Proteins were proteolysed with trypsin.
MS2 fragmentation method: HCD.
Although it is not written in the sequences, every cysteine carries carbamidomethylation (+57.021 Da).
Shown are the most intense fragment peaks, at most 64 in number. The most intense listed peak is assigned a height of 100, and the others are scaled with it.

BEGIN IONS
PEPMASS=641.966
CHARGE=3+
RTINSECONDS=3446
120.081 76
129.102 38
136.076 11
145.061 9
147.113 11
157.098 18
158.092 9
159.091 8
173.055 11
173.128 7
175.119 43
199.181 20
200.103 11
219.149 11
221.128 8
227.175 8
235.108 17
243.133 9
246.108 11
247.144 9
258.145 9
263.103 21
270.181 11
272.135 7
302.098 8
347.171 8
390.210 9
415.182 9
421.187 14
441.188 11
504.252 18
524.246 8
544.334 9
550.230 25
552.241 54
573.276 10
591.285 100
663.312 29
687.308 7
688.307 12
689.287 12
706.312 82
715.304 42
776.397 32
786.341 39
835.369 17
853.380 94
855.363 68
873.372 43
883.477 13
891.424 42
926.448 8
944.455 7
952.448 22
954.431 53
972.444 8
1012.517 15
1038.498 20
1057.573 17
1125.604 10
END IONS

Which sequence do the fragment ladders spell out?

The 3+ precursor at m/z 641.966 corresponds to a neutral mass of 1922.876 Da.

Take water plus a proton (19.018) as the start and read the y series from the C-terminus:
y1 175.119: +156.101 = R
y3 390.210: +215.091 = perhaps N + T, or Q + S (order unknown)
y4 504.252: +114.042 = N
y5 591.285: +87.033 = S
y6 706.312: +115.027 = D
y7 853.380: +147.068 = F
y8 952.448: +99.068 = V
Going from the last y ion to the whole peptide (MH+): 971.44 = a gap that this step does not resolve

b series read N-terminus first; origin at a proton (1.007):
b? 173.055: +172.048 = perhaps D + G (order unknown)
b? 302.098: +129.043 = E
b? 415.182: +113.084 = L/I
b? 552.241: +137.059 = H
b? 715.304: +163.063 = Y
b? 786.341: +71.037 = A
b? 873.372: +87.031 = S
b? 972.444: +99.072 = V

Sequence with mass gaps: [gap 172.048]ELHYASVVFDSN[gap 215.091]R. Any L could be I.

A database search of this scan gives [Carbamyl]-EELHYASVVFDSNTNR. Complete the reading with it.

172.048 = [Carbamyl]-E (calculated 172.048)
215.091 = TN (calculated 215.091)
The peptide's calculated mass is 1922.876 Da.

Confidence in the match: 99%
Fragment assignments: imm F = 120.081 | imm Y = 136.076 | a1 = 145.061 | y1-17 = 158.092 | b1 = 173.055 | y1 = 175.119 | internal VF-28 = 219.149 | internal YA = 235.108 | internal EL = 243.133 | internal VF = 247.144 | internal ASV = 258.145 | internal FD = 263.103 | y2-17 = 272.135 | b2 = 302.098 | y3 = 390.210 | b3 = 415.182 | y4 = 504.252 | a4 = 524.246 | b4 = 552.241 | y5-18 = 573.276 | y5 = 591.285 | a5 = 687.308 | y6-18 = 688.307 | y6-17 = 689.287 | y6 = 706.312 | b5 = 715.304 | b6 = 786.341 | y7-18 = 835.369 | y7 = 853.380 | b7-18 = 855.363 | b7 = 873.372 | y8 = 952.448 | b8-18 = 954.431 | b8 = 972.444
Probably mixed in: SGTFDLLEMDR/2 at m/z 642.30, with b3 = 246.108 | y3 = 421.187 | y4 = 550.230 | y5 = 663.312 | y6 = 776.397 | y7 = 891.424 | y8 = 1038.498